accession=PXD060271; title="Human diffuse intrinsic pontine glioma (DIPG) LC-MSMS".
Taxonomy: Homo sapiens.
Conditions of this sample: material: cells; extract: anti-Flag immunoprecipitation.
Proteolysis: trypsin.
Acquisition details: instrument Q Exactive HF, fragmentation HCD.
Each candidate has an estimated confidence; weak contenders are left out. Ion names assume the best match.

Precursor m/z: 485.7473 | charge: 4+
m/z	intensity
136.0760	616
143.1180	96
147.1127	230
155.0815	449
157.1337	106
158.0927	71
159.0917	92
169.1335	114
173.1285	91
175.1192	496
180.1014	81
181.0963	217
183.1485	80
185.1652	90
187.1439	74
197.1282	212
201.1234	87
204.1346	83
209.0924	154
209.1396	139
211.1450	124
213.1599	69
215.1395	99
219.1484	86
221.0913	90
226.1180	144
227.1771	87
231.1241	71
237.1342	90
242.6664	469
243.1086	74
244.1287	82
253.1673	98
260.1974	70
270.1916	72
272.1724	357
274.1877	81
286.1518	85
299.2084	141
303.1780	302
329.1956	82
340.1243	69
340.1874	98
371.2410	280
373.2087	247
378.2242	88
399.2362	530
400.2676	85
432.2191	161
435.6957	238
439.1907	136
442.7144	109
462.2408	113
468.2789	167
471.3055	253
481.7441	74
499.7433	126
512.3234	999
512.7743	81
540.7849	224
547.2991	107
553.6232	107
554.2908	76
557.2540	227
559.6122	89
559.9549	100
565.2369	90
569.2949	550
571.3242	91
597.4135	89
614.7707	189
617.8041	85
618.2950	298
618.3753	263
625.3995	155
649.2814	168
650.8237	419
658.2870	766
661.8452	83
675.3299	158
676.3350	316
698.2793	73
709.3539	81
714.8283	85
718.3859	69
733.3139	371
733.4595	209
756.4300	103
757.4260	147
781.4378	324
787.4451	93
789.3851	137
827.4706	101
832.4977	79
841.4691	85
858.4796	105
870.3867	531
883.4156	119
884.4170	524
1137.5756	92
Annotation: {"y1 +R": 175.1192, "y2 +Q": 303.1780, "y3 +E": 432.2191, "y4 +W": 618.2950, "y5 +D": 733.3139, "y6 +H": 870.3867, "y6++": 435.6957, "y7++ +K": 499.7433, "y8++ +D": 557.2540, "y9++ +D": 614.7707, "y10++ +S": 658.2870, "y10+++": 439.1907, "y11++ +L": 714.8283, "b2 +IR": 270.1916, "b3 +E": 399.2362, "b4 +I": 512.3234, "b5 +L": 625.3995, "b7 +SD": 827.4706, "b11++": 661.8452, "b14++ +WEQ": 883.4156, "y1-NH3": 158.0927, "y2-NH3": 286.1518, "y10-H2O++": 649.2814, "b2-NH3": 253.1673, "a3": 371.2410, "imm W": 159.0917}
What it could be:
#1 IREILSDDKHDWEQR (99%)
Chemical formula: C83H130N26O28 | Monoisotopic mass: 1938.9548 Da | Precursor error: +2.7 ppm | Intensity explained: 37% | Cleavages seen: 13 of 14 | Protein: CLIP-associating protein 1 (CLASP1, Q7Z460) | Residues: 327-341 | Precursor neutral mass: 1938.960 Da